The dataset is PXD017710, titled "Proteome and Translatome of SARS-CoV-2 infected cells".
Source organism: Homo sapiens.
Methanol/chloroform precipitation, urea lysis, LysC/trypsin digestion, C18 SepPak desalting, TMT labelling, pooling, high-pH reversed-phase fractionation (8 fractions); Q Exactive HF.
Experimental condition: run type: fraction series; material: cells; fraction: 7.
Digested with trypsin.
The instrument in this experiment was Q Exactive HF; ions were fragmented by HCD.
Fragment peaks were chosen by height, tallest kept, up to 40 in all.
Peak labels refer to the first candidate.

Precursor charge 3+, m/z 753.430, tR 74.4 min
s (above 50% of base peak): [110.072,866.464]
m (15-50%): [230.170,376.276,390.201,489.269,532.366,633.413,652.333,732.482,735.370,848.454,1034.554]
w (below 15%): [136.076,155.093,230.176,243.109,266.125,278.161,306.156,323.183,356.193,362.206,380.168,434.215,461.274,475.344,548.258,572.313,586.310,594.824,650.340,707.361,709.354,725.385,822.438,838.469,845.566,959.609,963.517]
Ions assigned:
y1	376.276
y2	475.344
y3	532.366
y4	633.413
y5	732.482
y6	845.566
y7	959.609
b1	390.201
b2	489.269
b3	652.333
b5	866.464
b6	963.517
b7	1034.554
b8++	586.310
b9++	650.340
b10++	707.361
b4-H2O	735.370
b5-H2O	848.454
a1	362.206
a2	461.274
a5	838.469
internal QN	243.109
internal HQ	266.125
internal PAH	306.156
internal QNL	356.193
internal HQN	380.168
internal PAHQ	434.215
internal PAHQN	548.258
immonium H	110.072
immonium Y	136.076
cleaved tag	230.170
Ranking:
* [TMT6plex]-C[Carbamidomethyl]VYTIPAHQNLVTGVK[TMT6plex] - confident, 99%
Elemental formula: C96[13C]8H170N24[15N]2O27S | Backbone bonds with an ion: 14 of 15 | Order not fixed by the main ion series: T4-I5